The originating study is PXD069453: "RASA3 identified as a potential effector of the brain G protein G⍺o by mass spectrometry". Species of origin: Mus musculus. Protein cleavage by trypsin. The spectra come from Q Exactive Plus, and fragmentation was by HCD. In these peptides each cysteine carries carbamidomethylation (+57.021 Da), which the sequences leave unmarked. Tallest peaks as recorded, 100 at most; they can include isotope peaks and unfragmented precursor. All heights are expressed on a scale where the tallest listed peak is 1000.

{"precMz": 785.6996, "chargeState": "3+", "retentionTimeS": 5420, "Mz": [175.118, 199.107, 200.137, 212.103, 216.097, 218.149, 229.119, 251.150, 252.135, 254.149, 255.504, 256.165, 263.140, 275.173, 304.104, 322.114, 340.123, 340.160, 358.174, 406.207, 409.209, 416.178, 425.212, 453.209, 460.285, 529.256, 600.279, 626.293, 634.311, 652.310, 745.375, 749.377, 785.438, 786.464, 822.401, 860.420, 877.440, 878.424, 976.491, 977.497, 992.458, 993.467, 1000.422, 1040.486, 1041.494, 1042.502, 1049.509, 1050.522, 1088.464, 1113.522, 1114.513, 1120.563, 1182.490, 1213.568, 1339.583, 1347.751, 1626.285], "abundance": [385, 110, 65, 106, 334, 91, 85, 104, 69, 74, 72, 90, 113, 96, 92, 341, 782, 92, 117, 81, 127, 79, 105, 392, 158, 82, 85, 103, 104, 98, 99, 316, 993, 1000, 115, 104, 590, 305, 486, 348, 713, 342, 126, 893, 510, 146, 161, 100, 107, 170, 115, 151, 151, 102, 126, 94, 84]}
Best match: DSHLFNTGTDFKDGASSDSVVR
Probability correct: 0.90
Modifications: none; Precursor error: -0.2 ppm; Matched intensity: 41%; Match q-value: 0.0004; Taxon: Mus musculus; Observed mass: 2354.077 Da
Fragment assignments: 340.12: b3+, 992.46: y10+, 877.44: y9+, 453.21: b4+, 175.12: y1+, 993.47: y10+ M+1, 322.11: b3-H2O+, 216.10: internal NT, 749.38: y7+, 878.42: y17++, 460.29: y4+, 1120.56: y11+, 1088.46: b10+, 425.21: a4+, 634.31: y12++, 860.42: y9-NH3+, 251.15: internal HL, 600.28: b5+